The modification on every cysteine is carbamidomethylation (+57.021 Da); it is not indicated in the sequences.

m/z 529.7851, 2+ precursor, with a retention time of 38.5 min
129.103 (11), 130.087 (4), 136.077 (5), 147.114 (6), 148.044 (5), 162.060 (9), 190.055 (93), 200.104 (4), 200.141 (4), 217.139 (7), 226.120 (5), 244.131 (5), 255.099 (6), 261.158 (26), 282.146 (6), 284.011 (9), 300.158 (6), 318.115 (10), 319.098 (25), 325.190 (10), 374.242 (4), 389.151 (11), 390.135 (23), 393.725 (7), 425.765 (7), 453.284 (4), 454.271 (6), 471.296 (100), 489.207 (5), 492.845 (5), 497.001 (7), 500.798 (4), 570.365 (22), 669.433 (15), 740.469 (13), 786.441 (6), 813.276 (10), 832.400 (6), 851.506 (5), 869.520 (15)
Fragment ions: 129.10 is y1-H2O, 130.09 is y1-NH3, 147.11 is y1, 244.13 is y2-NH3, 261.16 is y2, 325.19 is internal PLN, 374.24 is y3, 453.28 is y4-H2O, 454.27 is y4-NH3, 471.30 is y4, 570.37 is y5, 669.43 is y6, 740.47 is y7, 851.51 is y8-NH3
Sequence: (+43.01)-M(+15.99)QAVVPLNK
Reliability: 0.90
Modified residues: carbamylation on the N-terminus and oxidation on M1; Formula: C45H79N13O14S; Monoisotopic mass: 1057.5590 Da; Error: -3.2 ppm; Protein: Zinc finger protein 483 (ZNF483, Q8TF39); Location: 1-9; Organism: Homo sapiens; Measured neutral mass: 1057.556 Da; Order not shown by the fragments: M1-Q2

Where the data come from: This sample is of Homo sapiens origin. The protease here was trypsin. Fragmented using HCD.